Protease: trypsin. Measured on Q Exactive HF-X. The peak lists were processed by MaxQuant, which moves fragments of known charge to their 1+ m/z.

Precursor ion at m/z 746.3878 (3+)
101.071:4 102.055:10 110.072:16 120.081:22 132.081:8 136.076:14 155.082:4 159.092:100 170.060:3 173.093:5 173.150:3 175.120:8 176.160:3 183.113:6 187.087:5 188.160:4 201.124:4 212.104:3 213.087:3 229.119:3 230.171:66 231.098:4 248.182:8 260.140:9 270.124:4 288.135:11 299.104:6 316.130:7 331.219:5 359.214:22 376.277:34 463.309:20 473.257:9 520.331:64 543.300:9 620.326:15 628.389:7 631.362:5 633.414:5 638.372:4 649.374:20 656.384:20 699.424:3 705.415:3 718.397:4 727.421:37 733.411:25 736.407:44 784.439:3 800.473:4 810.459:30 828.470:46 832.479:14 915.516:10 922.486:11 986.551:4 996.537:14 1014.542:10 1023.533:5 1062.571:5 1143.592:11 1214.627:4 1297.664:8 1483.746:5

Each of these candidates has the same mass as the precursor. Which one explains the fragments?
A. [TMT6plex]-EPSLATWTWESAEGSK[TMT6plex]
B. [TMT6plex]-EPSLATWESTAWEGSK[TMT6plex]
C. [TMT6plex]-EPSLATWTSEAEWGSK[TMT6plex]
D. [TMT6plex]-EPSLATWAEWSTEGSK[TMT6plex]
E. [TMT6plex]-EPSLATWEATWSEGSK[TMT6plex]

Candidate E. Matched b and y ions per candidate: 10 for A, 11 for B, 9 for C, 12 for D and 15 for E.

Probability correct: 99%
Peaks accounted for:
102.06  immonium E
155.08  int AT-18
159.09  immonium W
173.09  int AT
183.11  int SL-18
201.12  int SL
230.17  cleaved tag
260.14  int TW-28
270.12  int TW-18
288.14  int TW
316.13  int WE
331.22  a1
359.21  b1
376.28  y1
463.31  y2
520.33  y3
543.30  b3
628.39  a4
631.36  y4-18
638.37  b4-18
649.37  y4
656.38  b4
699.42  a5
718.40  y5-18
727.42  b5
736.41  y5
800.47  a6
810.46  b6-18
828.47  b6
922.49  y6
986.55  a7
996.54  b7-18
1014.54  b7
1023.53  y7
1143.59  b8
1214.63  b9
1297.66  b10-18
1483.75  b11-18